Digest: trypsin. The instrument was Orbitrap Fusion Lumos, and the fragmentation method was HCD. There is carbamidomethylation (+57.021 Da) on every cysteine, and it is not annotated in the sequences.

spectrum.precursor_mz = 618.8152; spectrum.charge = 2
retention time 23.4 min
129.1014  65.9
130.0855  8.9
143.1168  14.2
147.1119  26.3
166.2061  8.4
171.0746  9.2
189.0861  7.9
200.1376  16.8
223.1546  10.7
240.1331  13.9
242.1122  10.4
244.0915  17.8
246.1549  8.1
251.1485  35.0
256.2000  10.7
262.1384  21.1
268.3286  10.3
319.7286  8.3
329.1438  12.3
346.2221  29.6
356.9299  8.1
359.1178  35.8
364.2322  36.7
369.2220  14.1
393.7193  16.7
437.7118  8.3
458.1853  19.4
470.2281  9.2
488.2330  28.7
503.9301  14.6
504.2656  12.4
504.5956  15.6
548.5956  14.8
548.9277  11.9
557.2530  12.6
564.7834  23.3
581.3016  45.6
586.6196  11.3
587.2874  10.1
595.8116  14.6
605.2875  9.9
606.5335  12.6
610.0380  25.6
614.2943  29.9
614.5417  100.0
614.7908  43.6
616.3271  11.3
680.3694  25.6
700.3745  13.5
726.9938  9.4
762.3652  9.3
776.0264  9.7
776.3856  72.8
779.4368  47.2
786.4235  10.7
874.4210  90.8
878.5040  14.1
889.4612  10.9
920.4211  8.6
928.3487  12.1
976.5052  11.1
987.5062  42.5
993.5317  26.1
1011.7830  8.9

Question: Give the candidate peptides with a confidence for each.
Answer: DQDVVVPEHAK - 99%

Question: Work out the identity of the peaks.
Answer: 147.1119 is y1, 581.3016 is y5, 680.3694 is y6, 779.4368 is y7, 878.5040 is y8, 993.5317 is y9, 244.0915 is b2, 359.1178 is b3, 458.1853 is b4, 557.2530 is b5, 129.1014 is y1-H2O, 130.0855 is y1-NH3, 200.1376 is y2-H2O, 976.5052 is y9-NH3